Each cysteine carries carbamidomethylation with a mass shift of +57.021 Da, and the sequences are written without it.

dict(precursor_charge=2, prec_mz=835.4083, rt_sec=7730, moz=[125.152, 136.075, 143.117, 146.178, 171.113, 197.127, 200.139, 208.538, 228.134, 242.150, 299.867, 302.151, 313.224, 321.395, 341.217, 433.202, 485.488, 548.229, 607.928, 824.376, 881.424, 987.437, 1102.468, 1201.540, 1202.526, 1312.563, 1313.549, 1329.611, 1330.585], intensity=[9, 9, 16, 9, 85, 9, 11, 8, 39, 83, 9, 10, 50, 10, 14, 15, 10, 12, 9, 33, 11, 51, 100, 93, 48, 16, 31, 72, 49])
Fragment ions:
  433.202 y3 +EER
  548.229 y4 +D
  824.376 y6 +YL
  987.437 y7 +Y
  1102.468 y8 +D
  1201.540 y9 +V
  171.113 b2 +LG
  242.150 b3 +A
  341.217 b4 +V
  1312.563 y10-NH3
  143.117 a2
  313.224 a4
  200.139 int VQ-CO
  228.134 int VQ
  136.075 immonium Y
Peptide call: LGAVQVDYYLDEER
Match probability: 0.99
Could also be: none
Chemical formula: C74H112N18O26; Matched intensity: 68%; Backbone bonds with an ion: 9 of 13; Measured neutral mass: 1668.802 Da; Stretches of unproven order: L1-G2, Y9-L10, E12-R14

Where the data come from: Sample organism: Homo sapiens. Recorded for this sample: method: Q Exactive, LC-MS/MS. MS2 fragmentation method: HCD.